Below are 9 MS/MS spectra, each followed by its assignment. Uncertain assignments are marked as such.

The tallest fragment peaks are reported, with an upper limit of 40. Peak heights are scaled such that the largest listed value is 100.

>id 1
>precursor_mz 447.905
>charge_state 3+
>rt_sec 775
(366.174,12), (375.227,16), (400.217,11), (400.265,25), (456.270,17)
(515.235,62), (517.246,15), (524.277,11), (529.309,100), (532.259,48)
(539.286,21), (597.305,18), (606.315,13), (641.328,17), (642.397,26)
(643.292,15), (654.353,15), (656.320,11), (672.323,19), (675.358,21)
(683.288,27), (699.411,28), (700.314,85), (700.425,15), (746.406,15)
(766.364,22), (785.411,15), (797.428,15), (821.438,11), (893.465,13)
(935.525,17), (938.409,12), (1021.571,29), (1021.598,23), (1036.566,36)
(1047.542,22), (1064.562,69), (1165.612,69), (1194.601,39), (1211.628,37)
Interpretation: (cam)-RWDQGLEKPR (confidence 40%) / RWD(cam)QGLEKPR (confidence 25%) / anything else (confidence 35%)
The site of the modification is ambiguous.
Annotation (best match): 400.265 y3; 515.235 b3; 529.309 y4; 642.397 y5; 643.292 b4; 672.323 a5; 683.288 b5-NH3; 699.411 y6; 700.314 b5

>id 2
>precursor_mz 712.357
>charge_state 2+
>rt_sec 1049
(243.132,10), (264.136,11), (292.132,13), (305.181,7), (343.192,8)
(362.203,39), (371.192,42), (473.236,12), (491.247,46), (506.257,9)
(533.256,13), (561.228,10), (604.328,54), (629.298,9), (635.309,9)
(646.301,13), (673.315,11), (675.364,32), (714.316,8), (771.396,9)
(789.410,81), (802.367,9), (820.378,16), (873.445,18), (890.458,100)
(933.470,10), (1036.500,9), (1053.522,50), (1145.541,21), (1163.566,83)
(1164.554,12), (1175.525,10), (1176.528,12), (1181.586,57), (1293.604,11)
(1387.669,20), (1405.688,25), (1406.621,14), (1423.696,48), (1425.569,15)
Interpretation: LEQYTNAIEGTK(cam) (confidence 50%) / LEQYTNAIE(cam)GTK (confidence 20%) / anything else (confidence 30%)
The site of the modification is ambiguous.
Annotation (best match): 243.132 b2; 305.181 y2; 343.192 a3; 362.203 y3; 371.192 b3; 473.236 y4-H2O; 491.247 y4; 604.328 y5; 635.309 b5; 675.364 y6; 771.396 y7-H2O; 789.410 y7; 802.367 b7-H2O; 820.378 b7; 873.445 y8-NH3; 890.458 y8; 933.470 b8; 1036.500 y9-NH3; 1053.522 y9; 1163.566 y10-H2O; 1164.554 y10-NH3; 1181.586 y10; 1293.604 y11-NH3; 1423.696 precursor

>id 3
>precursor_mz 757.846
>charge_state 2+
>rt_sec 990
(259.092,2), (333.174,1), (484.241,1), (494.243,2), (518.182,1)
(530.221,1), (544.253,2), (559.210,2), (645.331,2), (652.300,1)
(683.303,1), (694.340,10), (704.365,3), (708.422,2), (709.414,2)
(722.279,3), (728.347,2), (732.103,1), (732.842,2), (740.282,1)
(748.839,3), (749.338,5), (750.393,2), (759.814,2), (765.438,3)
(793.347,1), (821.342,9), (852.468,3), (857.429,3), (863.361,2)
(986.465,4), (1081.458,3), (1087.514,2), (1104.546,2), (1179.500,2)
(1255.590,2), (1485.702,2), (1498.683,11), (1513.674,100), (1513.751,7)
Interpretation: DRDD(cam)YVPYTGEK (confidence 10%) / DRD(cam)DYVPYTGEK (confidence 10%) / D(cam)RDDYVPYTGEK (confidence 10%) / (cam)-DRDDYVPYTGEK (confidence 5%) / anything else (confidence 65%)
The site of the modification is ambiguous.
Annotation (best match): 333.174 y3; 559.210 b4; 694.340 y6; 722.279 b5; 748.839 precursor-H2O^2+; 749.338 precursor-H2O^2+ isotope; 793.347 a6; 821.342 b6; 1081.458 b8

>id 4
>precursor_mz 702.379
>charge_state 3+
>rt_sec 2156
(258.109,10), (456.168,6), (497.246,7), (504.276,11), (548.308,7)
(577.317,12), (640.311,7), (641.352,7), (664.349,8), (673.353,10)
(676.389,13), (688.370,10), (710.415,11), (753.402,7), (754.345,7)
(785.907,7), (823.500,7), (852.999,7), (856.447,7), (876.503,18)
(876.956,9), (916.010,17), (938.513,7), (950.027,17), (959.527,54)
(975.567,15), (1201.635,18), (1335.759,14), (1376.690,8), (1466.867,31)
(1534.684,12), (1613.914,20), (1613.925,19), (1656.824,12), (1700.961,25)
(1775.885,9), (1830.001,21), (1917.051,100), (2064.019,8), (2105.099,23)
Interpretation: STSESFIQHIVSLVH(cam)HVK (confidence 35%) / STSESFIQHIVSLVHH(cam)VK (confidence 35%) / anything else (confidence 30%)
The site of the modification is ambiguous.
Annotation (best match): 258.109 b3-H2O; 577.317 y4; 676.389 y5; 876.503 y7; 950.027 y16-H2O^2+; 975.567 y8; 1335.759 y11-H2O; 1466.867 y12; 1613.925 y13; 1700.961 y14; 1830.001 y15; 1917.051 y16; 2105.099 precursor

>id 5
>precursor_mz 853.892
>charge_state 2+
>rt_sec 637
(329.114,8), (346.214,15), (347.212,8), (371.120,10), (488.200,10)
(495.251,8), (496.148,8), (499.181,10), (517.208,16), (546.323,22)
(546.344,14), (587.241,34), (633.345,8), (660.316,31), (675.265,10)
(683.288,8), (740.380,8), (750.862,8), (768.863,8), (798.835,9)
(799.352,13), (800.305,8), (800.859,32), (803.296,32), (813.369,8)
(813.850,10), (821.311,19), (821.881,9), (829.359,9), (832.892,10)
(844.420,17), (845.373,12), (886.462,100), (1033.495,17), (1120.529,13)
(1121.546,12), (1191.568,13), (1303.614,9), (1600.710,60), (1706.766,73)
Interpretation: NTD(cam)QASM(ox)PENTVAQK (confidence 35%) / (cam)-NTDQASM(ox)PENTVAQK (confidence 30%) / anything else (confidence 35%)
The site of the modification is ambiguous.
Annotation (best match): 371.120 b3-NH3; 499.181 b4-NH3; 546.323 y5; 587.241 b5; 660.316 y12^2+; 803.296 b7-H2O; 821.311 b7; 821.881 precursor-CH4SO^2+; 845.373 precursor-NH3^2+; 886.462 y8; 1033.495 y9; 1120.529 y10; 1191.568 y11; 1706.766 precursor

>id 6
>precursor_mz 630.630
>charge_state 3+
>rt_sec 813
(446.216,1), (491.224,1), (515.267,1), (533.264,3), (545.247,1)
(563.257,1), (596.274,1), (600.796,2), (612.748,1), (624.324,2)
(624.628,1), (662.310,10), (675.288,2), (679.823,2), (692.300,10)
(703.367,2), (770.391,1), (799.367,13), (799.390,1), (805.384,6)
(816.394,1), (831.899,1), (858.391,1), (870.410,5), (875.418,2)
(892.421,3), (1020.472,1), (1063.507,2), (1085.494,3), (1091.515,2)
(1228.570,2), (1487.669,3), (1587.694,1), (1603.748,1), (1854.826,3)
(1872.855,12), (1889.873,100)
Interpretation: (cam)-RFDSELSQAHEETQR (confidence 60%) / RFD(cam)SELSQAHEETQR (confidence 10%) / anything else (confidence 30%)
The site of the modification is ambiguous.
Annotation (best match): 491.224 y8-NH3^2+; 533.264 y4; 545.247 b4-H2O; 563.257 b4; 624.628 precursor-H2O^3+; 662.310 y5; 692.300 b5; 799.367 y6; 805.384 b6; 858.391 b14^2+; 870.410 y7; 892.421 b7; 1020.472 b8; 1085.494 y9; 1091.515 b9; 1228.570 b10; 1587.694 b13; 1889.873 precursor

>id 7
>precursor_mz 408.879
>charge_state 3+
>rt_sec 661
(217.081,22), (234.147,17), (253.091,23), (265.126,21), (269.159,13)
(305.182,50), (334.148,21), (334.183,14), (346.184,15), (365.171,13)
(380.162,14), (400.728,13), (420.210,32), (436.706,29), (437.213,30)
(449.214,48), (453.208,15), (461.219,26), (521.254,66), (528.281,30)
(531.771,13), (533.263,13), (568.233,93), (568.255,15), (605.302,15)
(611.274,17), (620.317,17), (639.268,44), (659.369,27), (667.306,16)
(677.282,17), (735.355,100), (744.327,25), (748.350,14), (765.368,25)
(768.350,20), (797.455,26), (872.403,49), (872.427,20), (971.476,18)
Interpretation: (cam)-VPVHDVTDASK (confidence 65%) / anything else (confidence 35%)
Annotation: 234.147 y2; 305.182 y3; 420.210 y4; 436.706 y8^2+; 449.214 internal PVHD; 453.208 internal HDVT; 521.254 y5; 605.302 b5; 620.317 y6; 735.355 y7; 872.403 y8; 971.476 y9

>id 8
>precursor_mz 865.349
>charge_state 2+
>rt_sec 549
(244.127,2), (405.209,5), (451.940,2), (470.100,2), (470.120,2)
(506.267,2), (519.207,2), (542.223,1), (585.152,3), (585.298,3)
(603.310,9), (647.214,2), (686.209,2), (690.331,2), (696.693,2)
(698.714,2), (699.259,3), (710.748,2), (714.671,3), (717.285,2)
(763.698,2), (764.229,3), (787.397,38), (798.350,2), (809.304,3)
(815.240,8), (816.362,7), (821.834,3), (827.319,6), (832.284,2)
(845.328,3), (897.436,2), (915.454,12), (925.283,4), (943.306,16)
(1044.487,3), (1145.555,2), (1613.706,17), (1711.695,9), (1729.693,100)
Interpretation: SQS(ph)SDTEQPSPTSGGGK (confidence 45%) / SQSS(ph)DTEQPSPTSGGGK (confidence 35%) / S(ph)QSSDTEQPSPTSGGGK (confidence 15%)
The site of the modification is ambiguous.
Annotation (best match): 244.127 y3-NH3; 405.209 y5; 470.120 b4; 585.152 b5; 585.298 y7-H2O; 603.310 y7; 686.209 b6; 690.331 y8; 787.397 y9; 815.240 b7; 816.362 precursor-H3PO4^2+; 821.834 y16^2+; 845.328 b8-H3PO4; 897.436 y10-H2O; 915.454 y10; 925.283 b8-H2O; 943.306 b8; 1044.487 y11; 1145.555 y12; 1729.693 precursor

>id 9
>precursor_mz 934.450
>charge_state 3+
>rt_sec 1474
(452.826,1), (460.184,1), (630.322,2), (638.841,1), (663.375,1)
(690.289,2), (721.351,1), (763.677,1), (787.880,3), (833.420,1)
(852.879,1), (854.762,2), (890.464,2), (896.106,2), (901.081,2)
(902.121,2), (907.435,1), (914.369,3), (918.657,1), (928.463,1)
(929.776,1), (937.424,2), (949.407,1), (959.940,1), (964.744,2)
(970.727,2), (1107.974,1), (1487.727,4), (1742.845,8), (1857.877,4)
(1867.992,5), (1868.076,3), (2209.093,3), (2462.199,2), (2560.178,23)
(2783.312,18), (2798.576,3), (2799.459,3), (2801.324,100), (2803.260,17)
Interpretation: QIPSS(ph)PLQQPASPNHPGDSPLPTEAR (confidence 40%) / QIPS(ph)SPLQQPASPNHPGDSPLPTEAR (confidence 15%) / anything else (confidence 45%)
The site of the modification is ambiguous.
Annotation (best match): 690.289 b6; 787.880 y15^2+; 1487.727 y14; 1742.845 y17; 2209.093 y21; 2462.199 y24-H3PO4; 2560.178 y24; 2801.324 precursor

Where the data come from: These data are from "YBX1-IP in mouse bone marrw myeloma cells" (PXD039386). The specimen is from Mus musculus. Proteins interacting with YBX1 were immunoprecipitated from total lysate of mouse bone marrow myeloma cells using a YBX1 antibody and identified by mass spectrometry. The sample: material: bone marrow myeloma cells; treatment: immunoprecipitation with anti-YBX1 antibody; extract: YBX1 immunoprecipitate, in-gel trypsin digest. For digestion, trypsin was used. The fragmentation method was CID, and the measurements were made on Q Exactive HF.